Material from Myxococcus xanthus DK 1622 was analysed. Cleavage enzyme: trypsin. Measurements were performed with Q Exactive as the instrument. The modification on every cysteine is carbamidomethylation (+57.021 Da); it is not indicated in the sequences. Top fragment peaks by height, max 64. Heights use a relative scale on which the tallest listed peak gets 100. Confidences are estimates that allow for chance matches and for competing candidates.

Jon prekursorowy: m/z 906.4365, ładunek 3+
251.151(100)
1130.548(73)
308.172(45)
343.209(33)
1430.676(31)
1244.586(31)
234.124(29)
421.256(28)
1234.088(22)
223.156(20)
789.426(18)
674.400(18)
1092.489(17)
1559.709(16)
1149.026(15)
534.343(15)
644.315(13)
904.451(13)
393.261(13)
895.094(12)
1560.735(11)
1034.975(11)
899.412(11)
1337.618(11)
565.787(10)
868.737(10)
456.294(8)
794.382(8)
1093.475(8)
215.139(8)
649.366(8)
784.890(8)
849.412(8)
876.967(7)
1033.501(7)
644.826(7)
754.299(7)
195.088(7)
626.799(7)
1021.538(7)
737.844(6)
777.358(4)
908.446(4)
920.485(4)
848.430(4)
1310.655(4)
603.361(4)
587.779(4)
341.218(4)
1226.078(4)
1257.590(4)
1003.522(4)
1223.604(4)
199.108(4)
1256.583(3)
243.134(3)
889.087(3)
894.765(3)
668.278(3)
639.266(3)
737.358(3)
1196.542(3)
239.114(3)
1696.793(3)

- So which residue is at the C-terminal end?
  R, that is, arginine.

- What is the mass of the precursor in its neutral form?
  Result 2716.288 Da; calc: (m/z − 1.00728) × 3.

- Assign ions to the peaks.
  m/z 343.209: y3
m/z 456.294: y4
m/z 603.361: y5
m/z 674.400: y6
m/z 789.426: y7
m/z 904.451: y8
m/z 1033.501: y9
m/z 1130.548: y10
m/z 565.787: y10++
m/z 1244.586: y11
m/z 1430.676: y12
m/z 1559.709: y13
m/z 1696.793: y14
m/z 899.412: y15++
m/z 1034.975: y18++
m/z 1092.489: y19++
m/z 1149.026: y20++
m/z 1234.088: y22++
m/z 868.737: y23+++
m/z 251.151: b2
m/z 308.172: b3
m/z 421.256: b4
m/z 534.343: b5
m/z 649.366: b6
m/z 920.485: b9
m/z 1021.538: b10
m/z 644.315: b12++
m/z 737.358: b13++
m/z 794.382: b14++
m/z 1003.522: b10-H2O
m/z 223.156: a2
m/z 393.261: a4
m/z 195.088: internal HG
m/z 239.114: internal TH

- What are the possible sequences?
  LHGILN(deam)GVDTHEWNPEDDAFLPAR
Estimated probability: 0.99
Other possibilities: none in contention